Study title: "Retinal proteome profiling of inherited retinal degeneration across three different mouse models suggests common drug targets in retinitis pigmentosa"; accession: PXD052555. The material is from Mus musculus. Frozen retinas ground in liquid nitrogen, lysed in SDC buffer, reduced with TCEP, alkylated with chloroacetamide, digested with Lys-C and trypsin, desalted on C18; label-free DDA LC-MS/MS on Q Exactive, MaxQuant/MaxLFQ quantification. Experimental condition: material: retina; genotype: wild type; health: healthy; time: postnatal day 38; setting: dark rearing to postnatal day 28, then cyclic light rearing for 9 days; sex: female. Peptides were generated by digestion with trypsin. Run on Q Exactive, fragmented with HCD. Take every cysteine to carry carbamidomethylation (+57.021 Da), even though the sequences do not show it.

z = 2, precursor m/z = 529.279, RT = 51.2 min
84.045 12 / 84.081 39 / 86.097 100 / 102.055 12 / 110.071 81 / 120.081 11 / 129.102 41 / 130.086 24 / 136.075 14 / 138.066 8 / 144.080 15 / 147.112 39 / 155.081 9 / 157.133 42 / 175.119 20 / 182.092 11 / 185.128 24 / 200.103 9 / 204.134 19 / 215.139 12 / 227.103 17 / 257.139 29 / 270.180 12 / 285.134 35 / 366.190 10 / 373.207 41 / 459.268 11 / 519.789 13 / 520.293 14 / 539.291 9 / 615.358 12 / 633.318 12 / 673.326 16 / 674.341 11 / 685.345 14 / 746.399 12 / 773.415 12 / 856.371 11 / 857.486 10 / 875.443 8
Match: HFVGMLPEK [firm, 99%]
Chemical formula: C49H76N12O12S | Explained intensity: 62% | Protein match: Destrin (Dstn, Q9R0P5) | Residues: 70-78 | Species: Mus musculus | Precursor neutral mass: 1056.543 Da
Marked peaks:
- imm E-H2O, 84.045
- imm K-NH3, 84.081
- imm L/I, 86.097
- imm E, 102.055
- imm H, 110.071
- imm F, 120.081
- y1-H2O+, 129.102
- y1-NH3+, 130.086
- y1+, 147.112
- int. PE, 227.103
- a2+, 257.139
- b2+, 285.134
- b3-H2O+, 366.190
- y3+, 373.207
- y6+, 674.341
- b6+, 685.345
- y7+, 773.415